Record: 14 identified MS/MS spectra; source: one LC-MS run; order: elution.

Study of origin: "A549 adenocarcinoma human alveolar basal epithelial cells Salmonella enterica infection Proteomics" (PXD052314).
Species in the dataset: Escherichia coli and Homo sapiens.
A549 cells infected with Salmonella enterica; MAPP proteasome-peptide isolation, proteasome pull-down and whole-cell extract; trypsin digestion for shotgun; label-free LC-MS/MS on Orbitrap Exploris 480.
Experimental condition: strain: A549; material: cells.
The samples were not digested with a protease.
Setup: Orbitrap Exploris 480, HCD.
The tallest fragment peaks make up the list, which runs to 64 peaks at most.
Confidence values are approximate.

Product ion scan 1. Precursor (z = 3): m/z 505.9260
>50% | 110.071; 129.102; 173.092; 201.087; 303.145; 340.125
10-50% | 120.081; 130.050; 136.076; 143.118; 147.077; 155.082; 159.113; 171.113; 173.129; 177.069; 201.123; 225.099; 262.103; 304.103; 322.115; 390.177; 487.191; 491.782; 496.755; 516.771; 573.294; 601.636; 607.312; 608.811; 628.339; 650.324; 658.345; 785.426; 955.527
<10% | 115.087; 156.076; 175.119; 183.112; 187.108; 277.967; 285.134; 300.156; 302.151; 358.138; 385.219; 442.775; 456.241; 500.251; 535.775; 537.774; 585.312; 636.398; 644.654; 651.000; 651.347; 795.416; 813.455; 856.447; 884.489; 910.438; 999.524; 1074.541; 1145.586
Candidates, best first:
  AEVAAGDDKKGIVDQ | 90%
Theoretical neutral mass: 1514.7577 Da
Precursor mass error: -1.0 ppm
Explained intensity: 28%
Protein: 14-3-3 protein zeta/delta (YWHAZ, P63104)
Protein positions: 130-144
Precursor neutral mass: 1514.756 Da
Stretches of unproven order: A1-E2, G6-V13
Peak identities:
m/z 130.05: y1-NH3
m/z 147.08: y1
m/z 173.09: a2
m/z 201.09: b2
m/z 262.10: y2
m/z 300.16: b3
m/z 456.24: y4-H2O
m/z 500.25: parent-NH3 3+
m/z 537.77: y10 2+
m/z 573.29: y11 2+
m/z 608.81: y12 2+
m/z 658.35: y13 2+
m/z 884.49: y8-H2O
m/z 1074.54: y10
m/z 1145.59: y11

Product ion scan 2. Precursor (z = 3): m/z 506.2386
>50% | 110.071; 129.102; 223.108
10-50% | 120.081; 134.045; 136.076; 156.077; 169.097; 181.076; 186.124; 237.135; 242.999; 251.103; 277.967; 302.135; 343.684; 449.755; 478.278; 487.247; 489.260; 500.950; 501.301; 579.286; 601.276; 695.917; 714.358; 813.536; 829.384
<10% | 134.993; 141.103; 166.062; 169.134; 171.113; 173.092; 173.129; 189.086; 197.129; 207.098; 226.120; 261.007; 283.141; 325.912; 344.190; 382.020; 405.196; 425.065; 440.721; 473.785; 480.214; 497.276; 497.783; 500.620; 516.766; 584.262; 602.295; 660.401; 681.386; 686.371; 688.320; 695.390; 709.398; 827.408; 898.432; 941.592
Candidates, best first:
  SYVHGGLDSNGKPAD | 99%
Theoretical neutral mass: 1515.6954 Da
Precursor mass error: -0.9 ppm
Explained intensity: 36%
Protein: Ras GTPase-activating protein-binding protein 1 (G3BP1, Q13283)
Protein positions: 39-53
Precursor neutral mass: 1515.694 Da
Stretches of unproven order: S1-Y2, H4-G6, S9-N10, G11-K12, P13-A14
Peak identities:
m/z 110.07: immonium H
m/z 134.05: y1
m/z 136.08: immonium Y
m/z 223.11: a2
m/z 251.10: b2
m/z 302.14: y3
m/z 487.25: y5
m/z 584.26: y12 2+
m/z 601.28: b6
m/z 688.32: y7
m/z 714.36: b7
m/z 829.38: b8
m/z 898.43: y9-H2O

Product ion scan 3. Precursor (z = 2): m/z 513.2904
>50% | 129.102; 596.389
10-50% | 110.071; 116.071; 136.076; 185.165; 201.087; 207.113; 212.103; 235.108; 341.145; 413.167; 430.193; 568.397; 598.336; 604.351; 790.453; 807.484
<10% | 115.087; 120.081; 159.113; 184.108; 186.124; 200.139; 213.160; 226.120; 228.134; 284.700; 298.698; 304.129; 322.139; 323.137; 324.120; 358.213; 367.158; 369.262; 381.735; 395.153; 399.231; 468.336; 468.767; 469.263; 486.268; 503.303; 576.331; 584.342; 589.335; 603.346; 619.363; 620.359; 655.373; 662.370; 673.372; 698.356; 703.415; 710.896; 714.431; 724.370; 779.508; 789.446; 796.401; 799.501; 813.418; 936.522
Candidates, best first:
  VIRVQPNEA | 99%
Theoretical neutral mass: 1024.5665 Da
Precursor mass error: -0.3 ppm
Explained intensity: 40%
Protein: Glucose-6-phosphate 1-dehydrogenase (G6PD, P11413)
Protein positions: 391-399
Precursor neutral mass: 1024.566 Da
Stretches of unproven order: V1-I2, V4-Q5, P6-N7
Peak identities:
m/z 185.17: a2
m/z 201.09: y2-H2O
m/z 213.16: b2
m/z 298.70: b5 2+
m/z 323.14: internal PNE-H2O
m/z 341.15: internal PNE
m/z 369.26: b3
m/z 413.17: y4-NH3
m/z 430.19: y4
m/z 468.77: b8 2+
m/z 568.40: a5
m/z 596.39: b5
m/z 790.45: b7-NH3
m/z 796.40: y7-NH3
m/z 807.48: b7
m/z 813.42: y7
m/z 936.52: b8

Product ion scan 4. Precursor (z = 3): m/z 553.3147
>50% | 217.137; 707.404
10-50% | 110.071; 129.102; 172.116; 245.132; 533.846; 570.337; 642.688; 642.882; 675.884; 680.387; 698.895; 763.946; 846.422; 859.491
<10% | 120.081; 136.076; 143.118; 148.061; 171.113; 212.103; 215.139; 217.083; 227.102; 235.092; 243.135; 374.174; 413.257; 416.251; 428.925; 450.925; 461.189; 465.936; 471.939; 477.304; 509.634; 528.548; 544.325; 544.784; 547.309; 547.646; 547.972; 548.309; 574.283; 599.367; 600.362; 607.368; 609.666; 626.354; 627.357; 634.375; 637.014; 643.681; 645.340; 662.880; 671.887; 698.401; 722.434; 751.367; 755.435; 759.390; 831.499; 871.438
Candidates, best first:
  MLESMIKKPRPTRA | 99%
Theoretical neutral mass: 1656.9168 Da
Precursor mass error: +3.3 ppm
Explained intensity: 60%
Protein: Pyruvate kinase PKM (PKM, P14618)
Protein positions: 330-343
Precursor neutral mass: 1656.922 Da
Stretches of unproven order: K8-P9, R10-A14
Peak identities:
m/z 215.14: internal LE-CO
m/z 217.08: internal ES
m/z 217.14: a2
m/z 243.14: internal LE
m/z 245.13: b2
m/z 374.17: b3
m/z 413.26: y7 2+
m/z 428.93: y11 3+
m/z 471.94: y12 3+
m/z 477.30: y8 2+
m/z 509.63: y13 3+
m/z 533.85: y9 2+
m/z 547.31: parent-H2O 3+
m/z 547.65: parent-H2O 3+ isotope
m/z 599.37: y10 2+
m/z 600.36: y5
m/z 634.38: y11-NH3 2+
m/z 642.88: y11 2+
m/z 680.39: y6-NH3
m/z 698.40: y12-H2O 2+
m/z 698.90: y12-NH3 2+
m/z 707.40: y12 2+
m/z 755.44: y13-NH3 2+
m/z 763.95: y13 2+

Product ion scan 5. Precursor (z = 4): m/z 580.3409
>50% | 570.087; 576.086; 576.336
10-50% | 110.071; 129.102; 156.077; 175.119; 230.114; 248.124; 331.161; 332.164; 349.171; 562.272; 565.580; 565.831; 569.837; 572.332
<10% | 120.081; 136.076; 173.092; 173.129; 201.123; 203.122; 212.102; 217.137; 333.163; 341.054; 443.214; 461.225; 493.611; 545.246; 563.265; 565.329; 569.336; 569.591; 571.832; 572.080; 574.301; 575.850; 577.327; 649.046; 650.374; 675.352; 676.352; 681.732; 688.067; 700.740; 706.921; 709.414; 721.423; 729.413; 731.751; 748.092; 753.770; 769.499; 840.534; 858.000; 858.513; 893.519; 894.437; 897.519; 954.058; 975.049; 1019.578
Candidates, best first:
  RSAHQVARYRPRAPIIAVTR | 90%
Theoretical neutral mass: 2317.3356 Da
Precursor mass error: -0.5 ppm
Explained intensity: 33%
Protein: Pyruvate kinase PKM (PKM, P14618)
Protein positions: 436-455
Precursor neutral mass: 2317.334 Da
Stretches of unproven order: S2-R8, Y9-R12, P14-V18
Peak identities:
m/z 110.07: immonium H
m/z 136.08: immonium Y
m/z 175.12: y1
m/z 493.61: b12 3+
m/z 563.27: b5-NH3
m/z 576.09: parent-NH3 4+
m/z 576.34: parent-NH3 4+ isotope
m/z 681.73: b18 3+
m/z 706.92: y12 2+
m/z 721.42: y19 3+
m/z 769.50: y7
m/z 840.53: y8

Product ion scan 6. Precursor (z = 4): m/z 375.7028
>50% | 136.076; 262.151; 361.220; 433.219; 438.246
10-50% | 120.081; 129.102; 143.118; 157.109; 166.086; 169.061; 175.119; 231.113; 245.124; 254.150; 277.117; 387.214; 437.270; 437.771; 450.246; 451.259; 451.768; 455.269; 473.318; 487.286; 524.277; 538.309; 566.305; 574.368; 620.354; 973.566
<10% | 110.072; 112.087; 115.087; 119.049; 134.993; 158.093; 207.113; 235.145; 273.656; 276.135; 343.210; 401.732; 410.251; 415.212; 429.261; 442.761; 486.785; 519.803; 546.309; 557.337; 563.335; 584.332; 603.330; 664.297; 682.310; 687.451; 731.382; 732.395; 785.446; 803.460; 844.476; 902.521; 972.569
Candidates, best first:
  MDSKYSTLTARVK | 90%
Theoretical neutral mass: 1498.7814 Da
Precursor mass error: +0.5 ppm
Explained intensity: 20%
Protein: LIM and cysteine-rich domains protein 1 (LMCD1, Q9NZU5)
Protein positions: 74-86
Precursor neutral mass: 1498.782 Da
Stretches of unproven order: M1-K4, Y5-T7, A10-K13
Peak identities:
m/z 112.09: immonium R-NH3
m/z 129.10: y1-H2O
m/z 136.08: immonium Y
m/z 429.26: y8-H2O 2+
m/z 473.32: y4
m/z 519.80: y9 2+
m/z 557.34: y5-NH3
m/z 574.37: y5
m/z 687.45: y6

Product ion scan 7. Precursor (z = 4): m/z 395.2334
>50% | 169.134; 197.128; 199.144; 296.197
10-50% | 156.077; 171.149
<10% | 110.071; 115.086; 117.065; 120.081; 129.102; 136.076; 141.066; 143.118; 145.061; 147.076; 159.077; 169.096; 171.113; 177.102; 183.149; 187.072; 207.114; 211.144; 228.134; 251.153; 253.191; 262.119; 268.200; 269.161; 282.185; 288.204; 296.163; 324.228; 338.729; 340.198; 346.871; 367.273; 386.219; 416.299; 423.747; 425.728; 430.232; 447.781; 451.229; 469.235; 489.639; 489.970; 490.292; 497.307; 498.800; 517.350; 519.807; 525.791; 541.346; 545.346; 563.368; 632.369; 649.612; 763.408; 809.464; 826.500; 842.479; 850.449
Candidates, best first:
  AVLRLKGSGNLEAIH | 90%
Theoretical neutral mass: 1576.9049 Da
Precursor mass error: -0.3 ppm
Explained intensity: 8%
Protein: T-complex protein 1 subunit beta (CCT2, P78371)
Protein positions: 186-200
Precursor neutral mass: 1576.904 Da
Stretches of unproven order: A1-V2, L3-N10, L11-E12
Peak identities:
m/z 110.07: immonium H
m/z 143.12: a2
m/z 156.08: y1
m/z 171.11: b2
m/z 269.16: y2
m/z 340.20: y3
m/z 451.23: y4-H2O
m/z 490.29: b10-NH3 2+
m/z 498.80: b10 2+

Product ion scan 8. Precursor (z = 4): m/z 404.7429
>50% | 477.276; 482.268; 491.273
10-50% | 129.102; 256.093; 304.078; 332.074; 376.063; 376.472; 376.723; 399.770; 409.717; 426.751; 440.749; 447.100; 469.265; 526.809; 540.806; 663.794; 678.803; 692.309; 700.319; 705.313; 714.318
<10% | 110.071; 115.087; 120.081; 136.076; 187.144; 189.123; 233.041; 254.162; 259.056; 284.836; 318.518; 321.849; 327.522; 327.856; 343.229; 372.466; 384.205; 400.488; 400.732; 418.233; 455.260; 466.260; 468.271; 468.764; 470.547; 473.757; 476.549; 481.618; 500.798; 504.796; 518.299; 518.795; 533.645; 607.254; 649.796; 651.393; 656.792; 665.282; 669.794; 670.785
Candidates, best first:
  GVRRFSDIQIRRL | 90%
Theoretical neutral mass: 1614.9430 Da
Precursor mass error: -0.3 ppm
Explained intensity: 9%
Protein: C-1-tetrahydrofolate synthase, cytoplasmic (MTHFD1, P11586)
Protein positions: 485-497
Precursor neutral mass: 1614.942 Da
Stretches of unproven order: G1-F5, S6-D7, Q9-L13
Peak identities:
m/z 120.08: immonium F
m/z 129.10: a2
m/z 343.23: y5 2+
m/z 399.77: y6 2+
m/z 400.49: parent-NH3 4+
m/z 409.72: b7 2+
m/z 466.26: b8 2+
m/z 500.80: y8 2+

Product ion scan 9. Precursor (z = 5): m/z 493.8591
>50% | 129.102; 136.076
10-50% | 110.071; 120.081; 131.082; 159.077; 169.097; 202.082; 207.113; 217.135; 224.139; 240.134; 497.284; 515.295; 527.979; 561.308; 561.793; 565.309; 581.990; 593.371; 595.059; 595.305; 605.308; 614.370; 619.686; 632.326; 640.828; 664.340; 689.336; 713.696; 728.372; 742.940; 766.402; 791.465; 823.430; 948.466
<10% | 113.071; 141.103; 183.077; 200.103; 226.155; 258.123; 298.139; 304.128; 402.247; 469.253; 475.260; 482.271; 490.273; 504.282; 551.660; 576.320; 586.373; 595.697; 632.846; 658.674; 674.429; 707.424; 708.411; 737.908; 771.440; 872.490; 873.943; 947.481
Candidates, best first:
  AQKFPFNTPKTKEGYYYRQV | 90%
Theoretical neutral mass: 2464.2539 Da
Precursor mass error: +2.1 ppm
Explained intensity: 26%
Protein: Asparagine synthetase [glutamine-hydrolyzing] (ASNS, P08243)
Protein positions: 502-521
Precursor neutral mass: 2464.259 Da
Stretches of unproven order: A1-Q2, K3-F4, N7-T8, P9-E13, G14-Y15, R18-V20
Peak identities:
m/z 120.08: immonium F
m/z 136.08: immonium Y
m/z 183.08: b2-NH3
m/z 200.10: b2
m/z 402.25: y3
m/z 565.31: y4
m/z 664.34: y16 3+
m/z 728.37: y5
m/z 766.40: y12 2+
m/z 873.94: y14 2+
m/z 947.48: y15 2+
m/z 948.47: y7

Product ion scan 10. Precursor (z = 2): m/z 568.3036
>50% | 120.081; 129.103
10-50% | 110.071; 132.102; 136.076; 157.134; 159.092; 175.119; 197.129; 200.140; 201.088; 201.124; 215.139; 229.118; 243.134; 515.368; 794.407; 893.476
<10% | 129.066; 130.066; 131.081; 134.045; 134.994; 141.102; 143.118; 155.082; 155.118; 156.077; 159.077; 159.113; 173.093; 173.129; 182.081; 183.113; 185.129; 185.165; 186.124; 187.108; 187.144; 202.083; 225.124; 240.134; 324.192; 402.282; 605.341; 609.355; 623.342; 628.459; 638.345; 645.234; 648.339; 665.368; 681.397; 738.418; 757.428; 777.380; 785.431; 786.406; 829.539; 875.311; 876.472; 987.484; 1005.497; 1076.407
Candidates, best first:
  ELVEKGFSNL | 90%
Theoretical neutral mass: 1134.5921 Da
Precursor mass error: +0.5 ppm
Explained intensity: 30%
Protein: C-1-tetrahydrofolate synthase, cytoplasmic (MTHFD1, P11586)
Protein positions: 729-738
Precursor neutral mass: 1134.593 Da
Stretches of unproven order: E1-L2, K5-N9
Peak identities:
m/z 120.08: immonium F
m/z 132.10: y1
m/z 215.14: a2
m/z 225.12: b2-H2O
m/z 229.12: y2-NH3
m/z 243.13: b2
m/z 324.19: b3-H2O
m/z 648.34: y6-NH3
m/z 665.37: y6
m/z 777.38: y7-NH3
m/z 786.41: b7-NH3
m/z 794.41: y7
m/z 893.48: y8
m/z 987.48: b9-NH3

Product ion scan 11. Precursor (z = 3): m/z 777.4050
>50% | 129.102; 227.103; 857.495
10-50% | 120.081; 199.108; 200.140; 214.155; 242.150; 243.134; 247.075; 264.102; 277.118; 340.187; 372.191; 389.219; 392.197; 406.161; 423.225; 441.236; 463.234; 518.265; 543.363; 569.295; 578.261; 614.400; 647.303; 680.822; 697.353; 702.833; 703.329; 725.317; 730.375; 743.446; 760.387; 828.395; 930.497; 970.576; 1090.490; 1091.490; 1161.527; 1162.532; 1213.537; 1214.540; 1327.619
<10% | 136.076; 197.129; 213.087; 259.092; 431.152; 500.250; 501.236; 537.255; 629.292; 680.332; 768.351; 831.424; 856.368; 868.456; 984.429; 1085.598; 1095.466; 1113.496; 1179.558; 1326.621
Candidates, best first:
  PDFKELTVSNNDINEAGVRVL | 99%
Theoretical neutral mass: 2329.1914 Da
Precursor mass error: +0.8 ppm
Explained intensity: 21%
Protein: Ribonuclease inhibitor (RNH1, P13489)
Protein positions: 170-190
Precursor neutral mass: 2329.193 Da
Stretches of unproven order: P1-D2, F3-L6, S9-N11, G17-L21
Peak identities:
m/z 120.08: immonium F
m/z 213.09: b2
m/z 431.15: internal SNND
m/z 543.36: y5
m/z 614.40: y6
m/z 680.82: b12 2+
m/z 730.38: b6
m/z 743.45: y7
m/z 831.42: b7
m/z 857.50: y8
m/z 930.50: b8
m/z 970.58: y9
m/z 1085.60: y10

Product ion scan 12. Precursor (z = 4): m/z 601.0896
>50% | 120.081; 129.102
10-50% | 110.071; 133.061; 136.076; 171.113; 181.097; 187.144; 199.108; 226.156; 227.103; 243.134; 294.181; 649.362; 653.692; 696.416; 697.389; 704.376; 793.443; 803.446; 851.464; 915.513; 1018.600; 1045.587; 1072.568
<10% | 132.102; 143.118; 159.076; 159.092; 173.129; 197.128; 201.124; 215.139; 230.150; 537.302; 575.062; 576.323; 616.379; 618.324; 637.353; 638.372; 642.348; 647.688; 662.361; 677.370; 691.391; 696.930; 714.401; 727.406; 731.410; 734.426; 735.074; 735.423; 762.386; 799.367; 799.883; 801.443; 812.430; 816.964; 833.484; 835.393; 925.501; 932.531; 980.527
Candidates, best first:
  PTIPEEEAKKLFPKGVFTKEL | 90%
Theoretical neutral mass: 2400.3304 Da
Precursor mass error: -0.5 ppm
Explained intensity: 37%
Protein: Peroxiredoxin-6 (PRDX6, P30041)
Protein positions: 191-211
Precursor neutral mass: 2400.329 Da
Stretches of unproven order: P1-T2, P4-E5, E6-F12, P13-K14, G15-V16, F17-K19
Peak identities:
m/z 120.08: immonium F
m/z 132.10: y1
m/z 171.11: a2
m/z 181.10: b2-H2O
m/z 199.11: b2
m/z 243.13: y2-H2O
m/z 294.18: b3-H2O
m/z 637.35: y5
m/z 697.39: y18 3+
m/z 714.40: b19 3+
m/z 735.07: y19 3+
m/z 793.44: y7
m/z 932.53: y16 2+
m/z 1018.60: y9
m/z 1045.59: y18 2+

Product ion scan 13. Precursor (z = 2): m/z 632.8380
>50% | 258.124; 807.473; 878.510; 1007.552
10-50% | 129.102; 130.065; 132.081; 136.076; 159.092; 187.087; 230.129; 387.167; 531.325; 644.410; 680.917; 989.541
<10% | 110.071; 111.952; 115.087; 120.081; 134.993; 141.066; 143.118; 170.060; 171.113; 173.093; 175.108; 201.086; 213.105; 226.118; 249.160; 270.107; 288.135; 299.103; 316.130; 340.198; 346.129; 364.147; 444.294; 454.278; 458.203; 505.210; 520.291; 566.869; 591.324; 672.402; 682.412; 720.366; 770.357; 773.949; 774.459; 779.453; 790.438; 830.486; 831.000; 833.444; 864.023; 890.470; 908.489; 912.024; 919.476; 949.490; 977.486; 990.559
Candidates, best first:
  AWEAYLSRLGV | 99%
Theoretical neutral mass: 1263.6612 Da
Precursor mass error: +0.2 ppm
Explained intensity: 71%
Protein: Uridine 5'-monophosphate synthase (UMPS, P11172)
Protein positions: 470-480
Precursor neutral mass: 1263.661 Da
Stretches of unproven order: A1-W2, G10-V11
Peak identities:
m/z 136.08: immonium Y
m/z 143.12: internal LG-CO
m/z 159.09: immonium W
m/z 171.11: internal LG
m/z 173.09: internal EA-CO
m/z 175.11: y2
m/z 201.09: internal EA
m/z 230.13: a2
m/z 258.12: b2
m/z 288.14: internal WE-CO
m/z 316.13: internal WE
m/z 387.17: b3
m/z 444.29: y4
m/z 458.20: b4
m/z 520.29: internal YLSR
m/z 531.33: y5
m/z 644.41: y6
m/z 807.47: y7
m/z 878.51: y8
m/z 949.49: a8
m/z 977.49: b8
m/z 989.54: y9-H2O
m/z 1007.55: y9

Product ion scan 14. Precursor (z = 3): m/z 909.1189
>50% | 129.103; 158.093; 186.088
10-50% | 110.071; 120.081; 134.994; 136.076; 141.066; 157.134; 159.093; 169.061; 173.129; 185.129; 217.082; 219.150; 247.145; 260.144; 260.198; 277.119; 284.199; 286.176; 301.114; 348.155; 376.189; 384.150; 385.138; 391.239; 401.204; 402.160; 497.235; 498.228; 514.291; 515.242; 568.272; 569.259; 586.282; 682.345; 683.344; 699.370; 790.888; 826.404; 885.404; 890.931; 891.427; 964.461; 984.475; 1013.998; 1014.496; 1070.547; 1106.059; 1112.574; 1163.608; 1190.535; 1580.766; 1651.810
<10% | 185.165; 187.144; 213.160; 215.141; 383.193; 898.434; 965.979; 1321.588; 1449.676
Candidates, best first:
  NADTLALVFEAPNQEKVSDYEMKL | 99%
Theoretical neutral mass: 2724.3316 Da
Precursor mass error: +1.2 ppm
Explained intensity: 80%
Protein: Proliferating cell nuclear antigen (PCNA, P12004)
Protein positions: 95-118
Precursor neutral mass: 2724.335 Da
Stretches of unproven order: N1-A2, P12-E15, S18-D19, Y20-E21, K23-L24
Peak identities:
m/z 120.08: immonium F
m/z 136.08: immonium Y
m/z 157.13: internal LA-CO
m/z 158.09: a2
m/z 169.06: b2-NH3
m/z 185.13: internal LA
m/z 185.17: internal LV-CO
m/z 186.09: b2
m/z 187.14: internal TL-CO
m/z 213.16: internal LV
m/z 215.14: internal TL
m/z 217.08: internal DT
m/z 219.15: internal VF-CO
m/z 247.15: internal VF
m/z 260.14: internal MK
m/z 260.20: y2
m/z 277.12: internal FE
m/z 284.20: internal ALV
m/z 286.18: internal TLA
m/z 301.11: b3
m/z 348.16: internal FEA
m/z 376.19: internal VFE
m/z 384.15: b4-H2O
m/z 385.14: b4-NH3
m/z 391.24: y3
m/z 401.20: internal ADTL
m/z 402.16: b4
m/z 497.24: b5-H2O
m/z 498.23: b5-NH3
m/z 515.24: b5
m/z 568.27: b6-H2O
m/z 569.26: b6-NH3
m/z 586.28: b6
m/z 682.35: b7-NH3
m/z 683.34: y5
m/z 699.37: b7
m/z 790.89: y13 2+
m/z 826.40: y14 2+
m/z 885.40: y7
m/z 890.93: y15 2+
m/z 891.43: y15 2+ isotope
m/z 964.46: y16 2+
m/z 984.48: y8
m/z 1014.00: y17 2+
m/z 1014.50: y17 2+ isotope
m/z 1070.55: y18 2+
m/z 1106.06: y19 2+
m/z 1112.57: y9
m/z 1580.77: y13
m/z 1651.81: y14